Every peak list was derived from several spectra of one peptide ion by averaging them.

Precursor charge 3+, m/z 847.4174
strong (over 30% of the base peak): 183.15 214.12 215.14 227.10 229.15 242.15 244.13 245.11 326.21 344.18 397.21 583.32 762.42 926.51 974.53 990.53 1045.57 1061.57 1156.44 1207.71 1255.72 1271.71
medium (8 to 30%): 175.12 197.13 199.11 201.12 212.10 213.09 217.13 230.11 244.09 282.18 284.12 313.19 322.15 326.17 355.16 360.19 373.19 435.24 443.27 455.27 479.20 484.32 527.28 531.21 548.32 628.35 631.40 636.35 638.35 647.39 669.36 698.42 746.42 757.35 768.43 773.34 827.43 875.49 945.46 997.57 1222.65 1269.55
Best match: WYEFTGEQDLPLADLDVILM(+15.99)R - 99%
Elemental formula: C116H174N26O36S
Residues whose order the peaks leave open: W1-E3, F4-D9, P11-L12
Fragment matches:
m/z 175.12: y(1)
m/z 322.15: y(2)
m/z 435.24: y(3)
m/z 548.32: y(4)
m/z 647.39: y(5)
m/z 762.42: y(6)
m/z 875.49: y(7)
m/z 990.53: y(8)
m/z 1061.57: y(9)
m/z 1271.71: y(11)
m/z 636.35: y(11)^2
m/z 479.20: b(3)
m/z 1156.44: b(9)
m/z 1269.55: b(10)
m/z 484.32: y(4)-CH4SO
m/z 698.42: y(6)-CH4SO
m/z 997.57: y(9)-CH4SO
m/z 1207.71: y(11)-CH4SO

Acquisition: Taxon: Escherichia coli. Dissociation method: HCD.